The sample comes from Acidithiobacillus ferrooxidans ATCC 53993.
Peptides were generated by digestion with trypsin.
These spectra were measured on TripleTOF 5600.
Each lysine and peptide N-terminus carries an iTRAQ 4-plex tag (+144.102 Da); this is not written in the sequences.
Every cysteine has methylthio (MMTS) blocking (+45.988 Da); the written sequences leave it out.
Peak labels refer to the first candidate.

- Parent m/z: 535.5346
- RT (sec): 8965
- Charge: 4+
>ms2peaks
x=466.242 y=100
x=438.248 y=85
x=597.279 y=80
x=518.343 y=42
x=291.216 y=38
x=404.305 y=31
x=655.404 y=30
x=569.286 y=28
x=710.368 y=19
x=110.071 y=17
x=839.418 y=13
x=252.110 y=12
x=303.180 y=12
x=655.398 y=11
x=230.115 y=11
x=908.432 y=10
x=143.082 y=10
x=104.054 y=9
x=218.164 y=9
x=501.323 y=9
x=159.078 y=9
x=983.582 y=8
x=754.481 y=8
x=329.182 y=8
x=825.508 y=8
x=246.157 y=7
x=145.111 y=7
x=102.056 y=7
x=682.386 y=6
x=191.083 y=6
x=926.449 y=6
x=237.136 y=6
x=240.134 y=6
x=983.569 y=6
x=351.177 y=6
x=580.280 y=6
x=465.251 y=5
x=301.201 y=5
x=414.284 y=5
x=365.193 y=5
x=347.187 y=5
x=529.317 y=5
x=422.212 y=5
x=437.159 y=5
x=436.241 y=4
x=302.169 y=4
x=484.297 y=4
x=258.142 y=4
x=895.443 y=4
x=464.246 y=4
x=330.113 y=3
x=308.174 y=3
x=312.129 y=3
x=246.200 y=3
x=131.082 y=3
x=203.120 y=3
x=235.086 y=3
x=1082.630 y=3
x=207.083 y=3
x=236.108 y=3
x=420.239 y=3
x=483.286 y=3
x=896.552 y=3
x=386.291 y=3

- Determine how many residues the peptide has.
  17 residues in total.

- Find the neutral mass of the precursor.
  Take the m/z, subtract 1.00728, multiply what remains by 4, and you get 2138.109 Da.

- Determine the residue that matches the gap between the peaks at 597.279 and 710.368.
  Here the gap is 113.089, a match for leucine or isoleucine (L/I) with its residue mass of 113.084.

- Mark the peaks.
  102.056 immonium E | 104.054 immonium M | 110.071 immonium H | 131.082 int SA-CO | 143.082 int AA | 145.111 cleaved tag | 159.078 int SA | 218.164 a1 | 230.115 int SAA | 237.136 int VH | 246.157 b1 | 252.110 int HN | 291.216 y1 | 303.180 b2 | 308.174 int AVH | 329.182 int VSAA | 351.177 int VHN | 365.193 int HNI | 386.291 y2-H2O | 404.305 y2 | 422.212 int AVHN | 438.248 a3 | 466.242 b3 | 483.286 y8-H2O^2 | 501.323 y3-NH3 | 518.343 y3 | 569.286 a4 | 597.279 b4 | 655.398 y4 | 710.368 b5 | 754.481 y5 | 825.508 y6 | 839.418 b6 | 896.552 y7 | 908.432 b7-H2O | 926.449 b7 | 983.569 y8 | 1082.630 y9

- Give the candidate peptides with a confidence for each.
  TGYMIESMVSAAVHNIK (confident, 99%)